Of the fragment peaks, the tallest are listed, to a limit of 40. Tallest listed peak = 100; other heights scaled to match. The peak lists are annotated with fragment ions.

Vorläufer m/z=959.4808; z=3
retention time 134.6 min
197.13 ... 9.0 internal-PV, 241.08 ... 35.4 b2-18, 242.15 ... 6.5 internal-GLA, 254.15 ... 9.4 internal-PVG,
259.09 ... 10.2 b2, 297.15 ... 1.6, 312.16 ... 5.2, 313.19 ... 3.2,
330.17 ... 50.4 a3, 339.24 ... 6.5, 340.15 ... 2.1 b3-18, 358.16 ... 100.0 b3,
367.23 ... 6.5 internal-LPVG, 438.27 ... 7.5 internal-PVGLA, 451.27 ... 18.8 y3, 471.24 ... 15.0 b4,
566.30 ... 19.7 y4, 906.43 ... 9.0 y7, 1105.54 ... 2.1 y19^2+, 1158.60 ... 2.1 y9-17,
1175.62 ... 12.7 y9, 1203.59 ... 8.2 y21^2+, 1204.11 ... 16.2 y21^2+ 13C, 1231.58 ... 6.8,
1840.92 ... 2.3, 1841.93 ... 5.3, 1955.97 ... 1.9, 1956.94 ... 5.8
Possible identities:
1. (+42.01)-TDVLPVGLALDEFSSDIRPQDDLYR 0.90
Mods: acetylation on the N-terminus; Precursor error: -1.2 ppm; Explained intensity: 90%; Bonds covered: 8 of 24

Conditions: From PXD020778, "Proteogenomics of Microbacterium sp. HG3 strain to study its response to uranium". Species: Microbacterium sp. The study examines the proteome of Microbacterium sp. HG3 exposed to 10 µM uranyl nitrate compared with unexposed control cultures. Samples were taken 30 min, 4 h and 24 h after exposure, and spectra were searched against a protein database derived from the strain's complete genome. Protein digestion was performed with trypsin. Spectrometer: Q Exactive HF.